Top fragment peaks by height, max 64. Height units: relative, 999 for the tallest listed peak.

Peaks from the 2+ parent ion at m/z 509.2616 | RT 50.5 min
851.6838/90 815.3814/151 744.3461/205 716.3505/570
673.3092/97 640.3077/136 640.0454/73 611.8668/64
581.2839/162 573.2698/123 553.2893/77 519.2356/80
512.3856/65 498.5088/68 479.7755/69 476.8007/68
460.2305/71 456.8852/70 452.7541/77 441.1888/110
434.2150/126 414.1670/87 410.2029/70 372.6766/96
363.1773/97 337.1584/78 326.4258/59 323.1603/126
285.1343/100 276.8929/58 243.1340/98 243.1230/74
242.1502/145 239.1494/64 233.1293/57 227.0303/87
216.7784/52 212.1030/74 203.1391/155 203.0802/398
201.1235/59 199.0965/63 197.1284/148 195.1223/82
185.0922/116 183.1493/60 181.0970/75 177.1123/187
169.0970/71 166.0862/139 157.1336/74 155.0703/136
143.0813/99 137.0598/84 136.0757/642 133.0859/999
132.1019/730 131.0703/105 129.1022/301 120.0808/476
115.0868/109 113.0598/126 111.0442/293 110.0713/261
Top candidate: APQHFYAAL
Match probability: 0.99
Mods: none; Formula: C49H68N12O12; Theoretical neutral mass: 1016.5080 Da; Cleavages seen: 6 of 8; Measured neutral mass: 1016.509 Da; Stretches of unproven order: A1-P2, Q3-H4
Peak identities:
110.0713	H immonium
120.0808	F immonium
132.1019	y1
136.0757	Y immonium
169.0970	b2
203.1391	y2
363.1773	PQH internal
372.6766	b6++
434.2150	b4
519.2356	HFYA internal
553.2893	a5
581.2839	b5
673.3092	PQHFY internal
716.3505	a6
744.3461	b6
815.3814	b7

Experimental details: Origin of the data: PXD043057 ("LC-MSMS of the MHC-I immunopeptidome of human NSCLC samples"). Species: Homo sapiens. Experimental condition: material: lung tumor tissue; clinical group: non-small cell lung carcinoma; extract: MHC class I immunoprecipitation (W6/32), eluted peptides. No protease was added before measurement. Instrument used: orbitrap.